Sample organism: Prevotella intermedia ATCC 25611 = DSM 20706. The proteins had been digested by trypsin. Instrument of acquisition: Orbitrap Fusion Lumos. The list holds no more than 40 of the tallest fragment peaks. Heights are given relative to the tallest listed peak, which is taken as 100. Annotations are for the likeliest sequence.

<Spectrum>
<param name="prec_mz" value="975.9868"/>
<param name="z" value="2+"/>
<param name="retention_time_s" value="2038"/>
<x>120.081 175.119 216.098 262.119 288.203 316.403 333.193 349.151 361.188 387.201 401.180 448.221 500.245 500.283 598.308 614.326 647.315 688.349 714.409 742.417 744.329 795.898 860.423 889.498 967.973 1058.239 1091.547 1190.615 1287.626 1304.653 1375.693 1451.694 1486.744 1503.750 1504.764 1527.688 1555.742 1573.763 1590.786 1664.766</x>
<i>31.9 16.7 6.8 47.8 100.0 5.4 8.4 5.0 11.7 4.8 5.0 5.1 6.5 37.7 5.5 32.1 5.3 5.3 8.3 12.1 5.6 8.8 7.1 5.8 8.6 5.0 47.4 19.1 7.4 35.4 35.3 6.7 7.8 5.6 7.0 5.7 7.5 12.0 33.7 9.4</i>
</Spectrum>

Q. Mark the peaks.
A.
175.119: y1
288.203: y2
500.283: y4
614.326: y5
742.417: y6
889.498: y7
1091.547: y9
1190.615: y10
1304.653: y11
1375.693: y12
688.349: y12++
1503.750: y13
1590.786: y14
795.898: y14++
262.119: b3
361.188: b4
448.221: b5
647.315: b7
860.423: b9
1451.694: b14
1287.626: y11-NH3
1486.744: y13-NH3
1573.763: y14-NH3
744.329: b8-NH3
333.193: a4
216.098: int. SQ
401.180: int. SQAN
120.081: imm(F)
1504.764: y13 isotope

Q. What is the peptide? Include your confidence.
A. GGFVSQANVDSFKNPDIR
Estimated confidence: confident

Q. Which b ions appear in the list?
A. b3, b4, b5, b7, b9 and b14.

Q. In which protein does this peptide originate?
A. Multifunctional fusion protein (secD, A0A2G8I9Q0), residues 790 to 807 (shared; other genes: 1).

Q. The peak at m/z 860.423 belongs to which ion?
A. The ion b9 accounts for m/z 860.423: the first 9 residues (GGFVSQANV), charge 1+.

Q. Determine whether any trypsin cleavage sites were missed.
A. n = 1; after K13.